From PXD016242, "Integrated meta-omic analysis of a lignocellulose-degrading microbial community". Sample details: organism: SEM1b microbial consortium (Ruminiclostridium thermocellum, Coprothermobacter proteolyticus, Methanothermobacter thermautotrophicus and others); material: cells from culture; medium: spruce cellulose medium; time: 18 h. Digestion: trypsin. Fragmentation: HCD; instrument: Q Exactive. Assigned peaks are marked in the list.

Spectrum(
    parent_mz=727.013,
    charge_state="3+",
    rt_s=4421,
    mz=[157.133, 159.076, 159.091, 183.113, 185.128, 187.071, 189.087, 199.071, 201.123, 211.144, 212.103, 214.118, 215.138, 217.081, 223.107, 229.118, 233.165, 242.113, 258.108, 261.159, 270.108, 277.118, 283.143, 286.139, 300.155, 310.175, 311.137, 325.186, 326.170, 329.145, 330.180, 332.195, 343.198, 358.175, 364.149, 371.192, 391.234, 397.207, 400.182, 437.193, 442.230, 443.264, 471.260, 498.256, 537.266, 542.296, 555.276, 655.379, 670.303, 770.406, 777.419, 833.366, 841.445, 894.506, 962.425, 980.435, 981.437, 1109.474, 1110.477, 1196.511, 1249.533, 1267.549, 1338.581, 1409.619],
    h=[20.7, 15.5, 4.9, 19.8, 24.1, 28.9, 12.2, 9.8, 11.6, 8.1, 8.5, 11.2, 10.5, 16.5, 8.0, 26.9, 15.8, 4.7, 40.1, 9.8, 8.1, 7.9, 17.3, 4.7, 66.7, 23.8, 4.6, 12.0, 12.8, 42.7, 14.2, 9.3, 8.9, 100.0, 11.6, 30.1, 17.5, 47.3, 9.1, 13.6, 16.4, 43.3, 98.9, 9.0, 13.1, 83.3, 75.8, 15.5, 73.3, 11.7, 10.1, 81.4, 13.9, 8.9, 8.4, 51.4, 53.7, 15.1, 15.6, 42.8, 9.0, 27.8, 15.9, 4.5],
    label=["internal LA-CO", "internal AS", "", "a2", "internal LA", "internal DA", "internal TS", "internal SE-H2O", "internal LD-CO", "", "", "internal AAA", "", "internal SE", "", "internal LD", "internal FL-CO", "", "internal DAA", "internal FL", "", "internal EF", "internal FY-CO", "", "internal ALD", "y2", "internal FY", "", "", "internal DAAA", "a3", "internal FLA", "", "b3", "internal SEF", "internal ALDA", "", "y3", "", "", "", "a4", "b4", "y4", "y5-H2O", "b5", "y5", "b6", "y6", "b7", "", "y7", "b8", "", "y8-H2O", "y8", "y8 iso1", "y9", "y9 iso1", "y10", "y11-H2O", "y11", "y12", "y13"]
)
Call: [-17.0265]-QVFLALDAAASEFYDGTSYK, 99%
Elemental formula: C101H143N21O33 | Monoisotopic mass: 2178.0157 Da | Intensity explained: 89% | Cleavages seen: 16 of 19 | Taxon: Coprothermobacter proteolyticus | Precursor neutral mass: 2178.017 Da